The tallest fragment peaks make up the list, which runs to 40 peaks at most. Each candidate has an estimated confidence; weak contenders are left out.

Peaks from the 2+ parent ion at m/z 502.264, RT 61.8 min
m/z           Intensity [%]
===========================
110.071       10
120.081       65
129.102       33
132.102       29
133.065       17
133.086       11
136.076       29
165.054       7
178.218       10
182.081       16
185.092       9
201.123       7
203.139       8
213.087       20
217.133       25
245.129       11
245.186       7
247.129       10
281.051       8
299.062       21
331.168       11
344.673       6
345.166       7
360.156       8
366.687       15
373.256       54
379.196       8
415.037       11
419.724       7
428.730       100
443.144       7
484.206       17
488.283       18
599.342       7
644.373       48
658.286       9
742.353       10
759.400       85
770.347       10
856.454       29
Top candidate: FPDGVDVRV
Confidence in the match: almost certain, 99%
Modified residues: none
Chemical formula: C45H70N12O14
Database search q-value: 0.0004
Protein: Lysosomal phospholipase A and acyltransferase (PLA2G15, Q8NCC3)
Observed mass: 1002.513 Da
Residues whose order the peaks leave open: G4-V5, V7-V9
Fragment matches:
120.081  Imm-F
185.092  PD-CO internal
213.087  PD internal
217.133  a2
245.129  b2
360.156  b3
373.256  y3
419.724  y8-H2O(2+)
428.730  y8(2+)
484.206  PDGVD internal
488.283  y4
644.373  y6
759.400  y7
856.454  y8

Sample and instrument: Material from Homo sapiens was analysed. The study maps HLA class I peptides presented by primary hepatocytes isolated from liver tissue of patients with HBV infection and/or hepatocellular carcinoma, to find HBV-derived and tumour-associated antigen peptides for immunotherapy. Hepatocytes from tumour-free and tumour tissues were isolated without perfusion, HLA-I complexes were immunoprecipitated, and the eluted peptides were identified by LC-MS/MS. Sample conditions: extract: HLA-I bound peptides (immunoprecipitation). These peptides were analyzed without prior protease digestion. Fragment spectra were generated by HCD and measured on Orbitrap Fusion Lumos.